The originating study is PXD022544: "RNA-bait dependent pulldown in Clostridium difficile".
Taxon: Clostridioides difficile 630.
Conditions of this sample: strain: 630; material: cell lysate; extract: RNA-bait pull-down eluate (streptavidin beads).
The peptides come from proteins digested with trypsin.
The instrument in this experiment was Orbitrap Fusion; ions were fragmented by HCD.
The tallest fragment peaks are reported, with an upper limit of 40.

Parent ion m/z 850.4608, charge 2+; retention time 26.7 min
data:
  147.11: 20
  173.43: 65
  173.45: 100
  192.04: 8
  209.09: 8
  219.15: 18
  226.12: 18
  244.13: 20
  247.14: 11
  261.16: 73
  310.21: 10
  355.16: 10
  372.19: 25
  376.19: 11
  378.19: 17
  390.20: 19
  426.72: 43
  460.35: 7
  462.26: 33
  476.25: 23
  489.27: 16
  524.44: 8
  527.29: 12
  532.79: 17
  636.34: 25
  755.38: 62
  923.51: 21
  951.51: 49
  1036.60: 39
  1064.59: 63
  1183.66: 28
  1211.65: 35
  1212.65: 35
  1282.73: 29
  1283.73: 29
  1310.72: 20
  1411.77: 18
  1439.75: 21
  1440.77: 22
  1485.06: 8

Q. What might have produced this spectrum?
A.
1. AAIRDNNPVIFVENK (0.99)

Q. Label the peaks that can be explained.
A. y1 147.11, int(FV-CO) 219.15, y2-NH3 244.13, int(FV) 247.14, y2 261.16, int(PVI) 310.21, y3-H2O 372.19, int(FVE) 376.19, b7++ 378.19, y3 390.20, b8++ 426.72, b9++ 476.25, y4 489.27, b5 527.29, b10++ 532.79, y5 636.34, b7 755.38, b9 951.51, b10 1064.59, a11 1183.66, b11 1211.65, b11 iso1 1212.65, b12 1310.72, a13 1411.77, b13 1439.75

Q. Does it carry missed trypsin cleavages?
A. missed=1; after R4.

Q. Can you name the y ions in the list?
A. y1, y2, y3, y4 and y5.

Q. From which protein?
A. Acetoin dehydrogenase E1 component (TPP-dependent beta subunit) (acoB, Q18CC3), residues 162 to 176.

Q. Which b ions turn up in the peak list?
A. b5, b7, b8, b9, b10, b11, b12 and b13.